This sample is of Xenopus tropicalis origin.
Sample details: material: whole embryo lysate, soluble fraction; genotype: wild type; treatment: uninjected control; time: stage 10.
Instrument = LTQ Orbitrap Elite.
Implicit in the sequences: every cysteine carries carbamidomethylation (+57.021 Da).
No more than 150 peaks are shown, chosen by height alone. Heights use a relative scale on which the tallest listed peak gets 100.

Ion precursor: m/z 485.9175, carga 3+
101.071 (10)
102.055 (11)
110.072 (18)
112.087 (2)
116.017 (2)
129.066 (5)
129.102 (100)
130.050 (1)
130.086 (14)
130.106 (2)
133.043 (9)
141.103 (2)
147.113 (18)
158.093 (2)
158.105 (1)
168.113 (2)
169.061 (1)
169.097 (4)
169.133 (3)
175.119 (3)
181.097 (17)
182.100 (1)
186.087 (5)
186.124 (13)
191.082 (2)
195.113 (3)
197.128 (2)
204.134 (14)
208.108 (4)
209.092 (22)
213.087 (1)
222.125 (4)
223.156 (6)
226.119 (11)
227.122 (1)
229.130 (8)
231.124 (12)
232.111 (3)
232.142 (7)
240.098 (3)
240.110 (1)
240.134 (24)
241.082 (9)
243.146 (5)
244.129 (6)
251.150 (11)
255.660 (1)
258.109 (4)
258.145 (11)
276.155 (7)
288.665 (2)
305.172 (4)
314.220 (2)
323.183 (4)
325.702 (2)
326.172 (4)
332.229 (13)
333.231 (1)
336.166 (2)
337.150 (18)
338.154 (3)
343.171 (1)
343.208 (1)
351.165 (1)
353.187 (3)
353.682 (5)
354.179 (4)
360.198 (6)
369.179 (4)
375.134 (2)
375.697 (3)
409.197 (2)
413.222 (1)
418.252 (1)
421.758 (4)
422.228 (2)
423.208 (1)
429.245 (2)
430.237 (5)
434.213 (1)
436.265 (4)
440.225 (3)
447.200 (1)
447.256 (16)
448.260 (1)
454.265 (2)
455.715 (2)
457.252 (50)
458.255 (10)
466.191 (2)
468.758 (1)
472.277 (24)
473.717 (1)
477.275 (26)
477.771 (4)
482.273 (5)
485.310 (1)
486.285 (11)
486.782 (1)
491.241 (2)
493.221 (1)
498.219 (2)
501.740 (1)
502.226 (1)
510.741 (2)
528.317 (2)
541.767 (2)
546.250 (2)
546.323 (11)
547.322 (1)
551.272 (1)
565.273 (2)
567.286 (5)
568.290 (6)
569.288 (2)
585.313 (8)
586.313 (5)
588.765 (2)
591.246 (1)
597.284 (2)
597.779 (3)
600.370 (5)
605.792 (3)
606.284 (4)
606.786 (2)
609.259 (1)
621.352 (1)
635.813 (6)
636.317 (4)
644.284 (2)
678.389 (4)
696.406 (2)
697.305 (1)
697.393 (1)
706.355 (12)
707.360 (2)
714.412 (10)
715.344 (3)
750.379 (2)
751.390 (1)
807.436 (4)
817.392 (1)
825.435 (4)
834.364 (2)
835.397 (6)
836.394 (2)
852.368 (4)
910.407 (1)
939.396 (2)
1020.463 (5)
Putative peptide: GKHLGQECVDKGK
Confidence in the match: 99%
Modified residues: only the fixed ones
Calculated mass: 1454.7300 Da
Error: +0.5 ppm
Explained intensity: 39%
Cleavages seen: 10 of 12
Precursor neutral mass: 1454.731 Da
What each peak is: 147.113 -> y1 +K | 204.134 -> y2 +G | 332.229 -> y3 +K | 447.256 -> y4 +D | 546.323 -> y5 +V | 706.355 -> y6 +C | 353.682 -> y6(2+) | 835.397 -> y7 +E | 510.741 -> y9(2+) +GQ | 567.286 -> y10(2+) +L | 635.813 -> y11(2+) +H | 186.124 -> b2 +GK | 323.183 -> b3 +H | 436.265 -> b4 +L | 621.352 -> b6 +GQ | 375.697 -> b7(2+) +E | 455.715 -> b8(2+) +C | 129.102 -> y1-18 | 130.086 -> y1-17 | 314.220 -> y3-18 | 158.105 -> y3-17(2+) | 429.245 -> y4-18 | 528.317 -> y5-18 | 817.392 -> y7-18 | 409.197 -> y7-18(2+) | 473.717 -> y8-17(2+) | 501.740 -> y9-18(2+) | 502.226 -> y9-17(2+) | 168.113 -> b2-18 | 169.097 -> b2-17 | 305.172 -> b3-18 | 418.252 -> b4-18 | 447.200 -> b8-17(2+) | 375.134 -> int. CVD | 101.071 -> immonium Q | 102.055 -> immonium E | 110.072 -> immonium H | 133.043 -> immonium C(cam) | 130.106 -> y1-18 13C | 333.231 -> y3 13C | 354.179 -> y6(2+) 13C | 448.260 -> y4 13C | 547.322 -> y5 13C | 636.317 -> y11(2+) 13C | 707.360 -> y6 13C | 836.394 -> y7 13C